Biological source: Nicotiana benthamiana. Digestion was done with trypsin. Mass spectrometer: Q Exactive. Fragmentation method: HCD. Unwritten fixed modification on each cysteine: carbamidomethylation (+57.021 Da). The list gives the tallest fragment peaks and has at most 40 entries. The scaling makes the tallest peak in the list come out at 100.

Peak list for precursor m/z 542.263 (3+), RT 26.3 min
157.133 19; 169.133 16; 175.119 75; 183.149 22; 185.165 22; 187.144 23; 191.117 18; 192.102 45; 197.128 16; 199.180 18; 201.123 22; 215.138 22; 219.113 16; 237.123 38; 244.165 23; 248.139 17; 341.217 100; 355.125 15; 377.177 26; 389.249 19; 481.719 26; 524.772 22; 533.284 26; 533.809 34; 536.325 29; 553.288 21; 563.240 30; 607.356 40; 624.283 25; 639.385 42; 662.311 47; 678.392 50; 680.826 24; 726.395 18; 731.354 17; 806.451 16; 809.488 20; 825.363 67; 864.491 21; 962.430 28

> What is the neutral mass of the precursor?
1623.767 Da; that is (m/z − 1.00728) times 3.

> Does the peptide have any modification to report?
No, nothing to report.

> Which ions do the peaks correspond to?
175.119 [y1]; 377.177 [y3]; 563.240 [y5]; 662.311 [y6]; 962.430 [y8]; 481.719 [y8++]; 624.283 [y11++]; 680.826 [y12++]; 731.354 [y13++]; 237.123 [a2]

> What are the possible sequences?
YTIGDIHYVADSDR
Match confidence: highly likely

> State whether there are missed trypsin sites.
None.